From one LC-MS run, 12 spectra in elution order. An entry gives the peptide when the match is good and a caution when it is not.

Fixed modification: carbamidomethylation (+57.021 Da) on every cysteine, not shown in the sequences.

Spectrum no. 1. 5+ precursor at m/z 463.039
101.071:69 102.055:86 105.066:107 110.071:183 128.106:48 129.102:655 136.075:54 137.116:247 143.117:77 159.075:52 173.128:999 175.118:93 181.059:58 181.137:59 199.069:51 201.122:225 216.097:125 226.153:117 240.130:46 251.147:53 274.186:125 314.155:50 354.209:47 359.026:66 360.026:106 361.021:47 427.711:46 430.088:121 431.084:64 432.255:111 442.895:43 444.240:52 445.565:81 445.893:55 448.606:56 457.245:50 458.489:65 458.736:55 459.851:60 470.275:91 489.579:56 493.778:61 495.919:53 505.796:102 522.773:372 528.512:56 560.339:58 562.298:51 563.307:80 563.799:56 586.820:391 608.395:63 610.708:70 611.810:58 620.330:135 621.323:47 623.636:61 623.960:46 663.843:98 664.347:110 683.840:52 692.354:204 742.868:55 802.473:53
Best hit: SLPKQASDTGSNDAHNKKAVSR, 99%
PTMs: none
Chemical formula: C94H159N33O35
Order taken from the database: S1-L2, P3-T9, H15-K18, A19-S21
Explained peaks: y1 175.118; y4 432.255; y8++ 470.275; y9++ 505.796; y10++ 563.307; y11++ 620.330; y12++ 663.843; y12+++ 442.895; y13++ 692.354; b2 201.122; y11-NH3++ 611.810; y13-NH3++ 683.840; a2 173.128; imm Q 101.071; imm H 110.071; y12++ M+1 664.347

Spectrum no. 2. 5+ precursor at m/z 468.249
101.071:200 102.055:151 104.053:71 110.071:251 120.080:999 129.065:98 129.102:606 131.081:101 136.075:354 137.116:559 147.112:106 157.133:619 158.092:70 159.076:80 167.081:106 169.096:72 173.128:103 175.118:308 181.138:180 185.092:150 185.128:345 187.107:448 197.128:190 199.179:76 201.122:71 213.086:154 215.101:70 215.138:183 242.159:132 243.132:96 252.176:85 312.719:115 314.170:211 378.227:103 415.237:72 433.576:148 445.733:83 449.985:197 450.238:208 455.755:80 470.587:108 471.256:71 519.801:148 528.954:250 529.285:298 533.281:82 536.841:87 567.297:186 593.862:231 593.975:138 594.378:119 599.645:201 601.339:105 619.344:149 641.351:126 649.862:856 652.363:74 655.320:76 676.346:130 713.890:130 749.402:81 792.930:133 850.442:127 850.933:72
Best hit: AIEINPDSAQPYKWRGKAHR, 99%
PTMs: none
Chemical formula: C104H161N33O29
Order taken from the database: A1-I2, I4-N5, W14-H19
Explained peaks: y1 175.118; y7++ 455.755; y8++ 519.801; y9++ 601.339; y10++ 649.862; y10+++ 433.576; y11++ 713.890; y12++ 749.402; y13++ 792.930; y13+++ 528.954; y14++ 850.442; y14+++ 567.297; y15+++ 599.645; b2 185.128; b3 314.170; y1-NH3 158.092; y10-NH3++ 641.351; a2 157.133; imm Q 101.071; imm E 102.055; imm H 110.071; imm Y 136.075; y13+++ M+1 529.285

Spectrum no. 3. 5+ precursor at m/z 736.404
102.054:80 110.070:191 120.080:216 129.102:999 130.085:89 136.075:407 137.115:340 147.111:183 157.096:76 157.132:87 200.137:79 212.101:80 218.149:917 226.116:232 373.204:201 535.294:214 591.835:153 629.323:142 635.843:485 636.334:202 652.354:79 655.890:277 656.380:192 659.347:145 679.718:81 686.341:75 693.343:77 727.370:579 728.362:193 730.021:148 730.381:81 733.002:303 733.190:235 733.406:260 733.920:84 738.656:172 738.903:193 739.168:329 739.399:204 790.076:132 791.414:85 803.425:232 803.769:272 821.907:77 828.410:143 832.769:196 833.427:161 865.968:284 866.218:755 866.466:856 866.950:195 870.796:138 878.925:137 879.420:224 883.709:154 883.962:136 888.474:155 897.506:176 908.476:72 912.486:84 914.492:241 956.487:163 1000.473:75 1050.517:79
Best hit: VGGRLEDTKLIKGVIVDKDFSHPQMPKKVEDAK, 90%
PTMs: none
Chemical formula: C163H273N45O49S
Order taken from the database: V1-G2, G3-D7, G13-V14, I15-V16, D17-K18, F20-H22, P23-D31
Explained peaks: y1 147.111; y2 218.149; y11++ 635.843; y15++ 878.925; y17++ 1000.473; y21+++ 790.076; y22+++ 832.769; b2 157.096; b7 727.370; b8 828.410; b9 956.487; b10++ 535.294; b11++ 591.835; b12++ 655.890; b14++ 733.920; b19+++ 679.718; b22+++ 803.425; y1-NH3 130.085; y2-H2O 200.137; y8-NH3 897.506; a2 129.102; precursor-NH3^5 733.002; imm E 102.054; imm H 110.070; imm F 120.080; y15++ M+1 879.420

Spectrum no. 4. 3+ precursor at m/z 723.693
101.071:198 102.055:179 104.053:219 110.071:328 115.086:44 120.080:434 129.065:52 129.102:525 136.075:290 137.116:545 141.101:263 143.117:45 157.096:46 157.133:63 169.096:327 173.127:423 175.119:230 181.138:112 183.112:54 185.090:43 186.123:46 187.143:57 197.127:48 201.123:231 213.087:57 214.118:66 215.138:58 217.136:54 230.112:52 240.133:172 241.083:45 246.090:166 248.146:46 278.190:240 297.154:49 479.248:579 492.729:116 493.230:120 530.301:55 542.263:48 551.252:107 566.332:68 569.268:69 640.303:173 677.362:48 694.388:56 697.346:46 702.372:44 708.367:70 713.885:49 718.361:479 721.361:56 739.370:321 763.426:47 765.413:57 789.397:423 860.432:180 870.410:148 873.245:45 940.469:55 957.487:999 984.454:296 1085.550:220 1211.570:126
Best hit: SGSHTVAVMNVGAPAAGMNAAVR via the M+1 peak, 90%
PTMs: none
Chemical formula: C89H150N30O29S2
Order taken from the database: S1-V6, G12-A13, G17-M18, N19-V22
Explained peaks: y1 175.119; y5 530.301; y7 718.361; y8 789.397; y9 860.432; y10 957.487; y10++ 479.248; y12 1085.550; b6 569.268; b7 640.303; b8 739.370; b9 870.410; b10 984.454; b10++ 492.729; b11++ 542.263; b13 1211.570; y10-NH3 940.469; b6-H2O 551.252; b8-H2O 721.361; internal-GA-CO 101.071; internal-GA 129.065; internal-VG-CO 129.102; internal-AP-CO 141.101; internal-VG 157.096; internal-AP 169.096; internal-TV-CO 173.127; internal-TV-H2O 183.112; internal-NV-CO 186.123; internal-TV 201.123; internal-NV 214.118; internal-APA 240.133; internal-MN 246.090; internal-GAPA 297.154; imm M 104.053; imm H 110.071; b10++ M+1 493.230

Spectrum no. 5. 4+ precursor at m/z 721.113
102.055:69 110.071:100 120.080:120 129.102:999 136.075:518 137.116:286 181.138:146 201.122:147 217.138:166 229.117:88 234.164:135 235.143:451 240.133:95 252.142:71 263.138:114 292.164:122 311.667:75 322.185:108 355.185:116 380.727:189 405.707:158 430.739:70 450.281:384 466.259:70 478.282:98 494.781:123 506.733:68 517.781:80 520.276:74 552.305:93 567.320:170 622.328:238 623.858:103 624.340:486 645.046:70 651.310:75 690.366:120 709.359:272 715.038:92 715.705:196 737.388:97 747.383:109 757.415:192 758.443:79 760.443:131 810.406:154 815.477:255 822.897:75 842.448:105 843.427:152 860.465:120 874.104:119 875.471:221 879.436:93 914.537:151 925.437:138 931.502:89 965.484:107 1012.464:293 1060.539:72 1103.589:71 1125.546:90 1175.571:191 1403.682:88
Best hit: VYKEMYKTDLEKDIISDTSGDFRK, 90%
PTMs: none
Chemical formula: C127H201N31O43S
Order taken from the database: V1-Y2, K3-E4, Y6-I14, G20-D21, F22-K24
Explained peaks: y3 450.281; y5 622.328; y5++ 311.667; y6 709.359; y6++ 355.185; y7 810.406; y7++ 405.707; y8 925.437; y9 1012.464; y9++ 506.733; y10 1125.546; b2 263.138; b4 520.276; b5 651.310; y1-H2O 129.102; a2 235.143; imm E 102.055; imm F 120.080; imm Y 136.075

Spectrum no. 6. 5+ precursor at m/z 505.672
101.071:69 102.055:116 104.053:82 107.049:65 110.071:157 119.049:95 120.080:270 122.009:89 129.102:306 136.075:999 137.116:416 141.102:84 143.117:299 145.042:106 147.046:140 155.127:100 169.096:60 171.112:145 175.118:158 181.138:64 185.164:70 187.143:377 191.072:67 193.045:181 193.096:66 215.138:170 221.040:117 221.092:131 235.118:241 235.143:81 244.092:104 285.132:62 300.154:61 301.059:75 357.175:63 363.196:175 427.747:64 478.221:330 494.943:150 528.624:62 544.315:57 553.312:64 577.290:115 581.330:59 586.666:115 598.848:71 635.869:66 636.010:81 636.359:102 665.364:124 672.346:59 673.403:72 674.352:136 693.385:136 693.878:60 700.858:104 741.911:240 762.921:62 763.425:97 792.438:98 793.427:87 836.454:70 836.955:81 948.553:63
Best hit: YGGELVPHFPARVKVEPAVDTSR, 90%
PTMs: none
Chemical formula: C114H178N32O33
Order taken from the database: Y1-G2, G3-V6, P7-H8, P10-A18, T21-S22
Explained peaks: y1 175.118; y3 363.196; y4 478.221; y5 577.290; y14++ 762.921; y15++ 836.454; y17+++ 636.010; b2 221.092; a2 193.096; internal-GGE 244.092; internal-GEL 300.154; internal-GGEL 357.175; imm E 102.055; imm H 110.071; imm F 120.080; imm Y 136.075; y14++ M+1 763.425; y15++ M+1 836.955

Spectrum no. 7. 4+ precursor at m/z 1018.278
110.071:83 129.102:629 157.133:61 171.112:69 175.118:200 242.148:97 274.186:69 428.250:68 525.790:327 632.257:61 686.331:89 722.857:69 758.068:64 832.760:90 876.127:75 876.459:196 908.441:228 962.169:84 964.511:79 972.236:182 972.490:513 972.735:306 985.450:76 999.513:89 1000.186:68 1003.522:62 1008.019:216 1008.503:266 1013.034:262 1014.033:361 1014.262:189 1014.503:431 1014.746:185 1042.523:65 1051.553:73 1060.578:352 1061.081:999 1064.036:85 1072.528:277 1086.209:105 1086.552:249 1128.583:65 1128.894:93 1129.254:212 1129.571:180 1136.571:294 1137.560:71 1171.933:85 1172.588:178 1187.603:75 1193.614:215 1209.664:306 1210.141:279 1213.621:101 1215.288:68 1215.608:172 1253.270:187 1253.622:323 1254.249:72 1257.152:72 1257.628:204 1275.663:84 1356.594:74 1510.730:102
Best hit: ALKDEEKMELQEIQLKEAKHIAEEADRKYEEVAR, 90%
PTMs: none
Chemical formula: C175H289N49O60S
Order taken from the database: A1-L2, Q11-E12, Q14-L15, H20-D26, R27-V32
Explained peaks: y1 175.118; y8++ 525.790; y15++ 908.441; y16++ 972.490; y17++ 1008.019; y18++ 1072.528; y19++ 1136.571; y19+++ 758.068; y21++ 1257.152; y22+++ 876.127; y25+++ 999.513; y26+++ 1042.523; y27+++ 1086.209; y29+++ 1171.933; y31+++ 1253.270; y32++++ 972.236; b4 428.250; b6 686.331; b10 1187.603; b12++ 722.857; b18++ 1064.036; b26++ 1510.730; b32+++ 1275.663; y7-H2O 876.459; a2 157.133; precursor-NH3++++ 1014.033; imm H 110.071; y27+++ M+1 1086.552

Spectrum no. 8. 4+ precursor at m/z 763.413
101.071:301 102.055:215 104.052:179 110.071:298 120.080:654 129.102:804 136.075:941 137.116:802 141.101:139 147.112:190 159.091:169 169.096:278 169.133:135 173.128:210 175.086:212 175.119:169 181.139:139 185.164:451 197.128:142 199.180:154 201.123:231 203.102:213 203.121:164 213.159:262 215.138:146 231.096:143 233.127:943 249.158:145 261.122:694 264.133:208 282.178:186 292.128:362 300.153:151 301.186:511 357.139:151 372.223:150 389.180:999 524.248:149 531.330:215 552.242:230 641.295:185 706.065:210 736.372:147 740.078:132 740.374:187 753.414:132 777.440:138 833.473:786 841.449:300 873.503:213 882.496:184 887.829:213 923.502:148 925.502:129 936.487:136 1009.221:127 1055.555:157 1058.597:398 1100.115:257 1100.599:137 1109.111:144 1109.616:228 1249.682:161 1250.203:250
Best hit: PYQYPALTPEQKKELSDIAHRIVAPGK via the M+1 peak, 85% / anything else, 15%
PTMs: none
Chemical formula: C139H221N37O40
Order taken from the database: P1-Y2, P5-A6, P9-D17, I18-V23, P25-G26
Explained peaks: y1 147.112; y3 301.186; y4 372.223; y10++ 531.330; y19++ 1058.597; y19+++ 706.065; y20++ 1109.111; y21+++ 777.440; y23+++ 833.473; y24+++ 887.829; b2 261.122; b3 389.180; b4 552.242; y1-H2O 129.102; y20-H2O++ 1100.115; y20-NH3++ 1100.599; a2 233.127; a4 524.248; internal-PA-CO 141.101; internal-PA 169.096; internal-LS-CO 173.128; internal-IV-CO 185.164; internal-LT-H2O 197.128; internal-LS 201.123; internal-IV 213.159; internal-LT 215.138; internal-YQ-CO 264.133; internal-PAL 282.178; internal-YQ 292.128; internal-DIA 300.153; imm Q 101.071; imm E 102.055; imm H 110.071; imm Y 136.075; y20++ M+1 1109.616

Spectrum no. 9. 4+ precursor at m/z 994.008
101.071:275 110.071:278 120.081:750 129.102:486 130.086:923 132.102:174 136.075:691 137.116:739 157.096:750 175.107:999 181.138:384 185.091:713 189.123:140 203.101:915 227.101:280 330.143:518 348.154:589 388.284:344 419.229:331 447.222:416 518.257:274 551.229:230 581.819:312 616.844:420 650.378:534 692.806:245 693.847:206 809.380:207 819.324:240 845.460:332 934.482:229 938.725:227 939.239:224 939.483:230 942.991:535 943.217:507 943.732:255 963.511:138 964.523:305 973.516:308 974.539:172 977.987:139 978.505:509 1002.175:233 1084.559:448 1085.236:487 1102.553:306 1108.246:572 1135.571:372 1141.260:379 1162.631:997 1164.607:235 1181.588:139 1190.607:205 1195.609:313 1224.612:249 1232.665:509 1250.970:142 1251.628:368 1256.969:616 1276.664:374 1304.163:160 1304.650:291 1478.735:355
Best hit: TTPSYVAFTDTERLIGDAAKNQVAM(ox)NPTNTIFDAKR, 60% / anything else, 40%
Explained peaks: y8 964.523; y10 1162.631; y10++ 581.819; y11 1276.664; b2 203.101; b22++ 1190.607; y17-H2O++ 973.516; y20-NH3++ 1102.553; b2-H2O 185.091; b22-H2O++ 1181.588; a2 175.107; internal-VAFT 419.229; imm Q 101.071; imm F 120.081; imm Y 136.075

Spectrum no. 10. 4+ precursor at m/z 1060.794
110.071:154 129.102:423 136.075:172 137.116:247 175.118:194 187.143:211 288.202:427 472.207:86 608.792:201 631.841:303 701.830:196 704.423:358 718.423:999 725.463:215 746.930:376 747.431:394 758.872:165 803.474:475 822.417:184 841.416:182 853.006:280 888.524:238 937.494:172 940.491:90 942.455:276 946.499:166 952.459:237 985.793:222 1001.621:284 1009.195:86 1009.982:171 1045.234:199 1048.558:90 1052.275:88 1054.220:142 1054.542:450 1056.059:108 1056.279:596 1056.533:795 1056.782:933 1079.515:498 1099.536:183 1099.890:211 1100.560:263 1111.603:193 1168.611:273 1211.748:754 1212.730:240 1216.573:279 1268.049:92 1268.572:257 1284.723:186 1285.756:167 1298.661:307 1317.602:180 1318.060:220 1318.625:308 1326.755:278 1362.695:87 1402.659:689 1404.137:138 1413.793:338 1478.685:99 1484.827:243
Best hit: RGILTLKYPIEHGIITNWDDMEKIWHHTFYNELR via the M+1 peak, 90%
PTMs: none
Chemical formula: C196H292N52O52S
Order taken from the database: R1-E11, H12-I15, T16-D19, M21-E22, F29-E32
Explained peaks: y1 175.118; y2 288.202; y6 841.416; y7 942.455; y8 1079.515; y9 1216.573; y9++ 608.792; y10 1402.659; y10++ 701.830; y12++ 822.417; y14++ 952.459; y15++ 1009.982; y19++ 1268.049; y23+++ 985.793; b15++ 853.006; b20++ 1168.611; b22++ 1298.661; b23++ 1362.695; b24+++ 946.499; b26+++ 1054.220; b27+++ 1099.890; precursor-NH3++++ 1056.279; imm H 110.071; imm Y 136.075; precursor-NH3++++ M+1 1056.533; precursor-NH3++++ M+2 1056.782

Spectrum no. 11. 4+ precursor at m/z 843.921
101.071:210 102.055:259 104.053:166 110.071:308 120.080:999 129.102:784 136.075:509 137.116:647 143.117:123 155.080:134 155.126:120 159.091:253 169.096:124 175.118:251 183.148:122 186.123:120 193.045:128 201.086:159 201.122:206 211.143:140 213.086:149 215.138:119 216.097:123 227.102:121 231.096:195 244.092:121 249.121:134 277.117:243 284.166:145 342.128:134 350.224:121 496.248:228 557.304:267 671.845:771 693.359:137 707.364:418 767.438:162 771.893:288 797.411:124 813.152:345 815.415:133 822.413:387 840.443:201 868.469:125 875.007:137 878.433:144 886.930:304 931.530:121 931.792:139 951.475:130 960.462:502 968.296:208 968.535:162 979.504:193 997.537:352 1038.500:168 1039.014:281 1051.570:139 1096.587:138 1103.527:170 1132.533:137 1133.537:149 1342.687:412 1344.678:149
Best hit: KLEWPLTEVAEGVFETEAPGGYKFYLQNR via the M+1 peak, 90%
PTMs: none
Chemical formula: C157H231N37O46
Order taken from the database: K1-W4, P5-L6, T7-E8, A10-E11, G12-V13, P19-Y22, Y25-N28
Explained peaks: y1 175.118; y5 693.359; y6 840.443; y7 968.535; y11 1342.687; y11++ 671.845; y12++ 707.364; y13++ 771.893; y14++ 822.413; y15++ 886.930; y16++ 960.462; y18++ 1038.500; b4 557.304; b6 767.438; b8 997.537; b9 1096.587; y15-NH3++ 878.433; y16-H2O++ 951.475; b8-H2O 979.504; internal-PG 155.080; internal-AP 169.096; internal-PL-CO 183.148; internal-AE 201.086; internal-PL 211.143; internal-TE-H2O 213.086; internal-LT 215.138; internal-TE 231.096; internal-FE-CO 249.121; internal-FE 277.117; imm Q 101.071; imm E 102.055; imm F 120.080; imm Y 136.075; imm W 159.091

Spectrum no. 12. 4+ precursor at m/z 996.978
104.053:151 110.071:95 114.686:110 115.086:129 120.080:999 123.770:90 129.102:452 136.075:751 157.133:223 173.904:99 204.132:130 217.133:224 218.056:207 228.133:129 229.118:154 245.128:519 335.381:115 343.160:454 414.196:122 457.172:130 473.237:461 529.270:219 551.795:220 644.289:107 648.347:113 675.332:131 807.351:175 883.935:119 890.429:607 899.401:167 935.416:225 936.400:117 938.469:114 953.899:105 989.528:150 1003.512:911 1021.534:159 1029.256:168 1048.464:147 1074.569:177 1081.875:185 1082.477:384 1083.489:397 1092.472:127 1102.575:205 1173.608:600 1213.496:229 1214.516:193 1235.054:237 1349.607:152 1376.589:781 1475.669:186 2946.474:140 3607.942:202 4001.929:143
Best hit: AAFNSGKVDIVAINDPFIDLNYMVYMFQYDSTHGK via the M+1 peak, 90%
PTMs: none
Chemical formula: C182H267N43O54S2
Order taken from the database: A1-D9, N14-D15, P16-M23, S31-H33, G34-K35
Explained peaks: y2 204.132; y5 529.270; y6 644.289; y7 807.351; y8 935.416; y9 1082.477; y10 1213.496; y11 1376.589; y12 1475.669; y20++ 1235.054; y22++ 1349.607; b9 890.429; b10 1003.512; b11 1102.575; b11++ 551.795; b12 1173.608; y1-H2O 129.102; a2 115.086; internal-PF-CO 217.133; internal-IN 228.133; internal-DI 229.118; internal-PF 245.128; internal-IND 343.160; internal-AIND 414.196; internal-DPFI 473.237; imm M 104.053; imm H 110.071; imm F 120.080; imm Y 136.075; y9 M+1 1083.489

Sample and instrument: Sample from Homo sapiens. Recorded for this sample: material: cell lysate; method: SILAC, Q Exactive; silac pair: MCF-10A vs MCF-7. Digestion: trypsin. Ion dissociation was performed by HCD.